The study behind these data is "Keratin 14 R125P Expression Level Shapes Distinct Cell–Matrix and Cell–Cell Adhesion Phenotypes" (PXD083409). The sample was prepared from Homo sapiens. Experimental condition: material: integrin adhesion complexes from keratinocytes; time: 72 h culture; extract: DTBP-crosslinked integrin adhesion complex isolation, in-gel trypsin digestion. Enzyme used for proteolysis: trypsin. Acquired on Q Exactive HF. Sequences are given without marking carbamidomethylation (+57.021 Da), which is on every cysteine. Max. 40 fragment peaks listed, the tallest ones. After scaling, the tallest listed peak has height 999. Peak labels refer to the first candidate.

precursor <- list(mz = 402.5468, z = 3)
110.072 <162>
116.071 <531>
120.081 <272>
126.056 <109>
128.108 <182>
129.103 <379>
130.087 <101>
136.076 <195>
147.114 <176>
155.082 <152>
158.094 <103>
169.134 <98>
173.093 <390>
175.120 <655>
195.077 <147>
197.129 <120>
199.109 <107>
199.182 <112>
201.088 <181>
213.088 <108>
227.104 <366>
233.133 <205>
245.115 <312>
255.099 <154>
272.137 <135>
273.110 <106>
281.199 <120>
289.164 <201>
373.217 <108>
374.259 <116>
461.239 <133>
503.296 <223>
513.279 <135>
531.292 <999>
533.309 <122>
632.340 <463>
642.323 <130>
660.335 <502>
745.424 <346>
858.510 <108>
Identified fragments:
  175.120 y1
  503.296 y4
  632.340 y5
  745.424 y6
  373.217 y6^2
  858.510 y7
  201.088 b2
  158.094 y1-17
  173.093 a2
Leading candidate: AEM[Oxidation]LLEEAKR (99%)
Formula: C50H88N14O18S
Precursor error: +5.3 ppm
Share of listed intensity explained: 28%
Neutral mass: 1204.619 Da
Order not shown by the fragments: A1-E2, E7-K9